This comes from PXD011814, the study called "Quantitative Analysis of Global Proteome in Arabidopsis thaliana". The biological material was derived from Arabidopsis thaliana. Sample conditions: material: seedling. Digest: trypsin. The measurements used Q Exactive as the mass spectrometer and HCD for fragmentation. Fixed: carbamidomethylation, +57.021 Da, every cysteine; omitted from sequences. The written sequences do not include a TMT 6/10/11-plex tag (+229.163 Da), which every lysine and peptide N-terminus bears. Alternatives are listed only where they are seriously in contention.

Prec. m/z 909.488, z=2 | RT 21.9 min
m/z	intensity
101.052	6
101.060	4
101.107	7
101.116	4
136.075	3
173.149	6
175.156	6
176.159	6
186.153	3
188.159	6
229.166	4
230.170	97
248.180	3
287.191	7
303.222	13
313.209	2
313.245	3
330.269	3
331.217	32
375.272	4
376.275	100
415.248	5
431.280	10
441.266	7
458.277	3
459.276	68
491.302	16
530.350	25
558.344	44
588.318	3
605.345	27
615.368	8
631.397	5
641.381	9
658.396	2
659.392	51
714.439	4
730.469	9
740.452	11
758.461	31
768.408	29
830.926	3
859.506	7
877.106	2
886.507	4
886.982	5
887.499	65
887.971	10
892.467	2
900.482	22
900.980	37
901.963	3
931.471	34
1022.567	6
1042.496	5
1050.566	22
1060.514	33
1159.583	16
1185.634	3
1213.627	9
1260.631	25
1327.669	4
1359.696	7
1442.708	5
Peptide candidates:
  TQVTVEYYNDK | 0.99
Formula: C76[13C]8H130N16[15N]2O26
Calculated monoisotopic mass: 1816.9613 Da
Backbone bonds with an ion: 10 of 10
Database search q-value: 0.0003
Observed mass: 1816.961 Da
Order not fixed by the main ion series: none
Peak assignments:
136.075 → immonium Y
230.170 → whole tag
303.222 → a1
331.217 → b1
376.275 → y1
431.280 → a2
441.266 → b2-H2O
459.276 → b2
491.302 → y2
530.350 → a3
558.344 → b3
588.318 → y3-NH3
605.345 → y3
631.397 → a4
641.381 → b4-H2O
659.392 → b4
730.469 → a5
740.452 → b5-H2O
758.461 → b5
768.408 → y4
859.506 → a6
887.499 → b6
900.482 → parent-H2O++
900.980 → parent-NH3++
931.471 → y5
1022.567 → a7
1042.496 → y6-H2O
1050.566 → b7
1060.514 → y6
1159.583 → y7
1185.634 → a8
1213.627 → b8
1260.631 → y8
1327.669 → b9
1359.696 → y9
1442.708 → b10